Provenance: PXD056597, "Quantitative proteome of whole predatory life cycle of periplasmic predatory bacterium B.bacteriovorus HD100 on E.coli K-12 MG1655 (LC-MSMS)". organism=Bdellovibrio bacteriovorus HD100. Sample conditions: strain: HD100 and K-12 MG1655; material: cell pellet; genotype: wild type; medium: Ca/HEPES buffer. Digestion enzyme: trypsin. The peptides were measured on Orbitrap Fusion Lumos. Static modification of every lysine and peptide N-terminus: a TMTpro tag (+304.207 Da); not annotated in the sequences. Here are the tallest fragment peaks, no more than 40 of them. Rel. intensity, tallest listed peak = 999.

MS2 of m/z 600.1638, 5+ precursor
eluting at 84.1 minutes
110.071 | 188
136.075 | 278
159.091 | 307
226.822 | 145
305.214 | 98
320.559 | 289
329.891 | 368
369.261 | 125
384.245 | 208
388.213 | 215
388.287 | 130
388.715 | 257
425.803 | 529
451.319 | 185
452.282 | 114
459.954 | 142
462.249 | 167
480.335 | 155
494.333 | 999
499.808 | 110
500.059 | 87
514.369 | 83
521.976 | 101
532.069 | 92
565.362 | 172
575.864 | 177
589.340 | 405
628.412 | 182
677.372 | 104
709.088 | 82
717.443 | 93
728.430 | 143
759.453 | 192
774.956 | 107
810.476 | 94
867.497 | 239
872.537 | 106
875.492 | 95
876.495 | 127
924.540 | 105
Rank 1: KIHYLNADKELMNLILR (very high)
Elemental formula: C118[13C]21H233N29[15N]6O34S; Precursor mass error: -0.0 ppm; Matched intensity: 56%; From protein: Uncharacterized protein (Bd1184, Q6MNQ6); Position in protein: 72-88; Organism: Bdellovibrio bacteriovorus; Order not fixed by the main ion series: K9-E10, L14-R17
Peak labels: y4 at 514.369, y5 +N at 628.412, y6 +M at 759.453, y7 +L at 872.537, y9++ +KE at 717.443, y10++ +D at 774.956, y11++ +A at 810.476, y12++ +N at 867.497, b1++ +K at 369.261, b2++ +I at 425.803, b3++ +H at 494.333, b3+++ at 329.891, b4++ +Y at 575.864, b4+++ at 384.245, b6+++ +LN at 459.954, b8+++ +AD at 521.976, b10+++ +KE at 709.088, imm H at 110.071, imm Y at 136.075, cleaved tag at 305.214